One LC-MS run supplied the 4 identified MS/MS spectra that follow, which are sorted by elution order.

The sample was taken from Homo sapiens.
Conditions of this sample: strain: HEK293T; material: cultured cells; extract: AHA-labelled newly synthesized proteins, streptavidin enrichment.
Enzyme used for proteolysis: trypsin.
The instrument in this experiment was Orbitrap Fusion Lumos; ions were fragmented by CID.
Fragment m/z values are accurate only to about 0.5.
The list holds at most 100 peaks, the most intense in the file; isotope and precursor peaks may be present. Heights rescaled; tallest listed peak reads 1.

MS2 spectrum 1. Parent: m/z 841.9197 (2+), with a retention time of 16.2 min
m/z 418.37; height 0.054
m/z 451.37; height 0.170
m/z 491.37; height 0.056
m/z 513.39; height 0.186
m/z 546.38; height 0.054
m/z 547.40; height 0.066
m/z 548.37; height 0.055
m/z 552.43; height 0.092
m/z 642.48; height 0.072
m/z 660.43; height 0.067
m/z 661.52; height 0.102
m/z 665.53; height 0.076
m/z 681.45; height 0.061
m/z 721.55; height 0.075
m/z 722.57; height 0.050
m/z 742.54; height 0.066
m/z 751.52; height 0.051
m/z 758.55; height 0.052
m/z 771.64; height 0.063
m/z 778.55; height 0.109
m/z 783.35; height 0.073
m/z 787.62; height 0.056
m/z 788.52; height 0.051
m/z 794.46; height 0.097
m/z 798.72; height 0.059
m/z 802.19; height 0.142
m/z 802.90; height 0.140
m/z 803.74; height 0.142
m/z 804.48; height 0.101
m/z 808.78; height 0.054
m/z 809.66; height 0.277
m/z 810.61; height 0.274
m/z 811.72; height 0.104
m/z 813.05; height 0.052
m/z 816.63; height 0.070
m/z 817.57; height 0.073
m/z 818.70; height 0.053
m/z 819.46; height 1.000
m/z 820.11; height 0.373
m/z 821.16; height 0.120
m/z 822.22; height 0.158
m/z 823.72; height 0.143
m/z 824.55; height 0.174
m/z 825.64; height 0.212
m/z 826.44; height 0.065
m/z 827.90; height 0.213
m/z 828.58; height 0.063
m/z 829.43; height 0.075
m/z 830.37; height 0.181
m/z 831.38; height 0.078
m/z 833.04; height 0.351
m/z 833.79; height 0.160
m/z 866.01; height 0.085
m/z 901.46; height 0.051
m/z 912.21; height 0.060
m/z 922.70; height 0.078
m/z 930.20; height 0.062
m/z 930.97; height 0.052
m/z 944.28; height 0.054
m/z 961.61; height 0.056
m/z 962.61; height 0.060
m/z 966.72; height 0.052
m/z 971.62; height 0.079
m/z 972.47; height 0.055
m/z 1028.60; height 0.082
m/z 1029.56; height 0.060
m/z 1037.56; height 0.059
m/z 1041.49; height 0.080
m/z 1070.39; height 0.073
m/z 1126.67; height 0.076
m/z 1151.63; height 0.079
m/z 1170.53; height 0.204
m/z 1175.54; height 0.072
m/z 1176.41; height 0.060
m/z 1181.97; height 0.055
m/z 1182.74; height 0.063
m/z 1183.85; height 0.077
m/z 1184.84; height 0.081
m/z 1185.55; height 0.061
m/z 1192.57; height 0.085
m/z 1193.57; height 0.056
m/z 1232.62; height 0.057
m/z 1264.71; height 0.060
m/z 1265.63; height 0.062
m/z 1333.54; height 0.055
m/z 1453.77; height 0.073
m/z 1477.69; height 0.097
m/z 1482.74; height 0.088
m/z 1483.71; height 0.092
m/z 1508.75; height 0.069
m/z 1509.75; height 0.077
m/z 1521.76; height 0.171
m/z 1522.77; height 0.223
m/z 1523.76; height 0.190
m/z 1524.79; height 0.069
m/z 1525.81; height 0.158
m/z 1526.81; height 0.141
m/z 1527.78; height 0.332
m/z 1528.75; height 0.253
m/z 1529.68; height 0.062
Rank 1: [+304.2071]-WYEEEEPQLR
Certainty: very likely
Modifications: a TMTpro tag on the N-terminus
Precursor error: -1.4 ppm
Explained intensity: 13%
Backbone bonds with an ion: 5 of 9
Residues the ladder does not order: Y2-E3, P7-L9
Assigned peaks:
513.39	y4
642.48	y5
1192.57	y9
491.37	b1
783.35	b3
1041.49	b5
1170.53	b6
1508.75	b9
1175.54	y9-NH3
833.04	p-H2O(2+)
1176.41	y9-NH3 13C
1193.57	y9 13C
1509.75	b9 13C

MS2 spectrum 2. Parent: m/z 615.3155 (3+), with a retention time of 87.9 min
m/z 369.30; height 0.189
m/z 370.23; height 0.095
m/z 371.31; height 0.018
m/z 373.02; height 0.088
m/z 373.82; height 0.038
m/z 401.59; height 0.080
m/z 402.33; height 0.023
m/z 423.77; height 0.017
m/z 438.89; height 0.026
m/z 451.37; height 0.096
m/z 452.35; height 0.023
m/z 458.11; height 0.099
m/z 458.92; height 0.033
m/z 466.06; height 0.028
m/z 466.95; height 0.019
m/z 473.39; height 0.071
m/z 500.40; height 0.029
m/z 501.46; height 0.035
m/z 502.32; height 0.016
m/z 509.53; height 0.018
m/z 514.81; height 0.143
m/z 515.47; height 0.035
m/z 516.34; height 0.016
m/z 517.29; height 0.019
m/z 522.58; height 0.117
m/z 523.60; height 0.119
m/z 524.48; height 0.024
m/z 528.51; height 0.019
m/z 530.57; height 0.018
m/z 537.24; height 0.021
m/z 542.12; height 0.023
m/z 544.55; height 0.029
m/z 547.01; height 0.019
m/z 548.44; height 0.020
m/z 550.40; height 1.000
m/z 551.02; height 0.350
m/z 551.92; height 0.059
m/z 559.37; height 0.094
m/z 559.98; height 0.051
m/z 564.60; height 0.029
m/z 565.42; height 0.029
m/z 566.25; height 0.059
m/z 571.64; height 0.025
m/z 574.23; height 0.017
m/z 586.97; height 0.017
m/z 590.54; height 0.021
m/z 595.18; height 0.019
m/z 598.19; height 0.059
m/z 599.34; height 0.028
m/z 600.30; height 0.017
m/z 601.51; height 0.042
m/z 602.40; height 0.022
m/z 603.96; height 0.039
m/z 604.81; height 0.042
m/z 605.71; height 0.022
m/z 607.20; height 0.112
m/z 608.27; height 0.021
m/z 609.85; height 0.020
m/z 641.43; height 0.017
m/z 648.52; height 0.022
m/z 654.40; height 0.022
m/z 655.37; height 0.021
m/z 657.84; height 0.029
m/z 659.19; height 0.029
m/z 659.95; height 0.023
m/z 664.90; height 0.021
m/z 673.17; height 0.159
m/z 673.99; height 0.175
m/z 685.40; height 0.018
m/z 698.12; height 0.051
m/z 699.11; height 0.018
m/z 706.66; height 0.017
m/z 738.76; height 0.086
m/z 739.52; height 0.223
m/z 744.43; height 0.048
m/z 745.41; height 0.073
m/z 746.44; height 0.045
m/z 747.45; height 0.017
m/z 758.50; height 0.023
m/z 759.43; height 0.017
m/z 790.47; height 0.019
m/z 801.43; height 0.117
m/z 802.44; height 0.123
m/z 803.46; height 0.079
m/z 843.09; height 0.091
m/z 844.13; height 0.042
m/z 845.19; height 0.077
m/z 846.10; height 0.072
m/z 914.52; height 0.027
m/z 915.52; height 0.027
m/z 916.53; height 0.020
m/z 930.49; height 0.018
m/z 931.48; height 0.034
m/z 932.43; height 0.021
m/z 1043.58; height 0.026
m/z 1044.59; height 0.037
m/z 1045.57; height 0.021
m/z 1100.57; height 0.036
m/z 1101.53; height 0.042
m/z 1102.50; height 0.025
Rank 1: [+304.2071]-SDFFLEGPFMPPR
Certainty: very likely
Modifications: a TMTpro tag on the N-terminus
Precursor error: -2.9 ppm
Explained intensity: 32%
Backbone bonds with an ion: 5 of 12
Residues the ladder does not order: S1-F3, F4-L5, E6-G7, P8-F9, P11-R13
Assigned peaks:
369.30	y3
500.40	y4
744.43	y6
373.02	y6(2+)
654.40	b3
914.52	b5
1100.57	b7
550.40	b7(2+)
673.17	b9(2+)
738.76	b10(2+)
522.58	y9(2+) or b6(2+)
801.43	y7 or b4

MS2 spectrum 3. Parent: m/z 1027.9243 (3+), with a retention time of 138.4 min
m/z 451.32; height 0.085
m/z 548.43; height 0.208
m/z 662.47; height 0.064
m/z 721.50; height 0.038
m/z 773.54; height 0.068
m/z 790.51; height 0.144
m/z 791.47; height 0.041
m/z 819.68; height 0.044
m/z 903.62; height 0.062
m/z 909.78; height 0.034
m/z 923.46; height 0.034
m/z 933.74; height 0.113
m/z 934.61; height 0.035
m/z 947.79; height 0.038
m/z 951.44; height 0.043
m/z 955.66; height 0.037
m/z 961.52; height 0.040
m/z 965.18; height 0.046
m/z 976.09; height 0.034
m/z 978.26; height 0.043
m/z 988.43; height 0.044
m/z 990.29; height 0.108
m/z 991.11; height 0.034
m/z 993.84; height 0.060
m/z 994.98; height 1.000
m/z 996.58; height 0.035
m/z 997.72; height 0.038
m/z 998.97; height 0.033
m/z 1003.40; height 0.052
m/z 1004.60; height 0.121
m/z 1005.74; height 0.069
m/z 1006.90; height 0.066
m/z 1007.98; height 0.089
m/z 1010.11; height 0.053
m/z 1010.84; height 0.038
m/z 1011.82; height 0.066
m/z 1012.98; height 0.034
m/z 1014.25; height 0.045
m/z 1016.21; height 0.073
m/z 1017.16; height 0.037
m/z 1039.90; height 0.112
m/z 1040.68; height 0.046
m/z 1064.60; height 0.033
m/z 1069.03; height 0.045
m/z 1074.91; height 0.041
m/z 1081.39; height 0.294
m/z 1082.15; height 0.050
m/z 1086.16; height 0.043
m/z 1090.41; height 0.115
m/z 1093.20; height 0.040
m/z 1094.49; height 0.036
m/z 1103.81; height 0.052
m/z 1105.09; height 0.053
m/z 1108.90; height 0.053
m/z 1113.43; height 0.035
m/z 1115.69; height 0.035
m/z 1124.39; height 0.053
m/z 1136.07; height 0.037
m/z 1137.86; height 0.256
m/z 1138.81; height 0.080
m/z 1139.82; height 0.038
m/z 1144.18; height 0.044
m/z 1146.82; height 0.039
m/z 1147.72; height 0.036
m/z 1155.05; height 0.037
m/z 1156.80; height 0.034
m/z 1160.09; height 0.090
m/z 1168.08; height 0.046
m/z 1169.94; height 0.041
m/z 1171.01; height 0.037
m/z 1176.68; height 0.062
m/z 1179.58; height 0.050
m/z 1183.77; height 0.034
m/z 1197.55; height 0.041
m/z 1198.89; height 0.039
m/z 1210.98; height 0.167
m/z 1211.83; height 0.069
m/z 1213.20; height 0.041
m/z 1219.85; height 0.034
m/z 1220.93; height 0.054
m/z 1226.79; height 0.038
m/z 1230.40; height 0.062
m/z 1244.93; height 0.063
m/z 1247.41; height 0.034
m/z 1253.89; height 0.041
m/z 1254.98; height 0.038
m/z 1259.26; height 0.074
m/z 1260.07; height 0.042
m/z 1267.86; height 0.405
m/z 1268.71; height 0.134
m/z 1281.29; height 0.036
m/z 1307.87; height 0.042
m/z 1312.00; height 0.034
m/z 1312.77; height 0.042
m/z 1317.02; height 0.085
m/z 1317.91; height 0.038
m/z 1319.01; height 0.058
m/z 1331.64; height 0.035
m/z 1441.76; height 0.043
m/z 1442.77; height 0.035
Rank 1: [+304.2071]-LFPHEVADVEPVLDLVTIQNPK[+304.2071]
Certainty: very likely
Modifications: a TMTpro tag on the N-terminus and a TMTpro tag on K22
Precursor error: +3.4 ppm
Explained intensity: 34%
Backbone bonds with an ion: 9 of 21
Residues the ladder does not order: L1-V9, P11-D14, Q19-N20
Assigned peaks:
451.32	y1
548.43	y2
790.51	y4
903.62	y5
1004.60	y6
1103.81	y7
1312.77	b9
1441.76	b10
933.74	b14(2+)
990.29	b15(2+)
1039.90	b16(2+)
1090.41	b17(2+)
1267.86	b20(2+)
1081.39	b17-H2O(2+)
1137.86	b18-H2O(2+)
1210.98	b19(2+) or y19(2+)
791.47	y4 13C
1005.74	y6 13C
1442.77	b10 13C

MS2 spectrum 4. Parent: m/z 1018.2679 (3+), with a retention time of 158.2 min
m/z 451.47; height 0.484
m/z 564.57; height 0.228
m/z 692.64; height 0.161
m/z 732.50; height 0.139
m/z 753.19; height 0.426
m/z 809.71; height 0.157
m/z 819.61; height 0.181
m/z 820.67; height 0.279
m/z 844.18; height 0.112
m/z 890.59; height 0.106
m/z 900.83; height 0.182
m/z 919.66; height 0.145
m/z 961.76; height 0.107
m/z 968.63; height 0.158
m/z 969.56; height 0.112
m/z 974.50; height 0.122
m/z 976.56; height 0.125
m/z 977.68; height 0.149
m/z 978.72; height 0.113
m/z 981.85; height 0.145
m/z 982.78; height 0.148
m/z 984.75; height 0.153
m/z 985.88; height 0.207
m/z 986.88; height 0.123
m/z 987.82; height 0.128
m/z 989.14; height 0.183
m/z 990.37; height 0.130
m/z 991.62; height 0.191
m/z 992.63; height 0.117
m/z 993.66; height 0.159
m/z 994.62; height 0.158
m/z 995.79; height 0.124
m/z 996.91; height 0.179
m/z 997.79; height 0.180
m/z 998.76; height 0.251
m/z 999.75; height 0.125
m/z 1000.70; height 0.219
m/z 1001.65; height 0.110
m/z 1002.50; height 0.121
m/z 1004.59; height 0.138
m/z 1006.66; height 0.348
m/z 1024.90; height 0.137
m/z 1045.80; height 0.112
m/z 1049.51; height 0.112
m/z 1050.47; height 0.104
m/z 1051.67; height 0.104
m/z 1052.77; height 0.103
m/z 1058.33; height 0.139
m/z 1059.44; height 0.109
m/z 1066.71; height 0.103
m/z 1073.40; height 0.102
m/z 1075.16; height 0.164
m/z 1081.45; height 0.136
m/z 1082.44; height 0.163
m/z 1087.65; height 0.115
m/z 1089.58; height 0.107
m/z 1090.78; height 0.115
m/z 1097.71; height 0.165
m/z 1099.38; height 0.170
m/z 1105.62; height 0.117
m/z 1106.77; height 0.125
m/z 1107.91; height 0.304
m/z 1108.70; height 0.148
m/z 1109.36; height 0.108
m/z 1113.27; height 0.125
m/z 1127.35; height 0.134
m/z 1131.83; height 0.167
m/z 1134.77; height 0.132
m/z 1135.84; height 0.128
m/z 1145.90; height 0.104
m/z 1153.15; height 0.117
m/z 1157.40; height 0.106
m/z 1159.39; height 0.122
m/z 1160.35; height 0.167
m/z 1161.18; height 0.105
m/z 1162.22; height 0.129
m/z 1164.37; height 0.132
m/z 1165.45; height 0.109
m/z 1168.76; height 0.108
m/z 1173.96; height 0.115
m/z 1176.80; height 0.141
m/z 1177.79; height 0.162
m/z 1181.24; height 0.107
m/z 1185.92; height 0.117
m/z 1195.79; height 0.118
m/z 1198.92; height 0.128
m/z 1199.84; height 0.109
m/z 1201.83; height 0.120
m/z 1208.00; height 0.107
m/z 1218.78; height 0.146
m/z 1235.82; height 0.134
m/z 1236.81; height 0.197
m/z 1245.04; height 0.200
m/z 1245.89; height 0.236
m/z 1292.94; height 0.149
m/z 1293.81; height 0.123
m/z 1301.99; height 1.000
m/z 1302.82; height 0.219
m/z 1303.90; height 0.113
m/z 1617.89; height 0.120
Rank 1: [+304.2071]-SVLQSPLFSQILSLQTSVQQLK[+304.2071]
Certainty: near certain
Modifications: a TMTpro tag on the N-terminus and a TMTpro tag on K22
Precursor error: -0.3 ppm
Explained intensity: 27%
Backbone bonds with an ion: 13 of 21
Residues the ladder does not order: S1-Q4, P6-F8, S9-I11, S13-L14
Assigned peaks:
451.47	y1
564.57	y2
692.64	y3
820.67	y4
919.66	y5
1006.66	y6
1107.91	y7
1235.82	y8
732.50	b4
819.61	b5
1176.80	b8
753.19	b11(2+)
809.71	b12(2+)
1181.24	b19(2+)
1301.99	b21(2+)
1090.78	y7-NH3